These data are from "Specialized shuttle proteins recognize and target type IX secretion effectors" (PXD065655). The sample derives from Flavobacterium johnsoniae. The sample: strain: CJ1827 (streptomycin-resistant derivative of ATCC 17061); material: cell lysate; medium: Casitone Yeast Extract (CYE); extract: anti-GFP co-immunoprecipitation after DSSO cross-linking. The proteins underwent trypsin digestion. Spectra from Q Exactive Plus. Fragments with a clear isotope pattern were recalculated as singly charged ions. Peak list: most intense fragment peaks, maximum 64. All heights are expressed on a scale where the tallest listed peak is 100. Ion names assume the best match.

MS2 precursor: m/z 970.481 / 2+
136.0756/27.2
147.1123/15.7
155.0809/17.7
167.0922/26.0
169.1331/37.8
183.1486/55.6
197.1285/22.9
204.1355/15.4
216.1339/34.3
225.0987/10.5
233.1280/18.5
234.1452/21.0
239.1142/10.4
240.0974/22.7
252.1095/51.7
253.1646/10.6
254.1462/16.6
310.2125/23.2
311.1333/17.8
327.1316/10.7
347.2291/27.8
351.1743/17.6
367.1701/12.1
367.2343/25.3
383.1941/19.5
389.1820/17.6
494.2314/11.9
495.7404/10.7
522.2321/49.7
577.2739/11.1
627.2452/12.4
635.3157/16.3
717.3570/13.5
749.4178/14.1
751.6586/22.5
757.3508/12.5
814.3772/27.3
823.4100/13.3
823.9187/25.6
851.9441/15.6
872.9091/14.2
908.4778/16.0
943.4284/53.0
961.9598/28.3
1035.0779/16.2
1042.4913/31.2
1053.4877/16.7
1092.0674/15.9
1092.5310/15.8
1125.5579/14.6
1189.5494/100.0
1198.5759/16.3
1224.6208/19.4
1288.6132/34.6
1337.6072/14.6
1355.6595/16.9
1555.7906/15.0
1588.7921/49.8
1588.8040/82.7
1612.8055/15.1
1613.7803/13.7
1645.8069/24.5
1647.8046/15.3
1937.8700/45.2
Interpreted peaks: 147.11 [y1], 204.14 [y2], 351.17 [y3], 757.35 [y7], 814.38 [y8], 943.43 [y9], 1042.49 [y10], 1189.55 [y11], 1288.61 [y12], 1555.79 [y15], 1612.81 [y16], 1125.56 [y11-CH4SO], 1224.62 [y12-CH4SO], 239.11 [b2-H2O], 240.10 [b2-NH3], 311.13 [b3-NH3], 367.17 [b4-H2O], 522.23 [b6-NH3], 635.32 [b7-NH3], 961.96 [precursor-NH3^2], 367.23 [int(PGLV)]
Possible sequences:
- QQAGPGLVFVEGGTFTM(+15.99)GK - 99%
Calculated mass: 1938.9509 Da; Explained intensity: 36%; Bond coverage: 11 of 18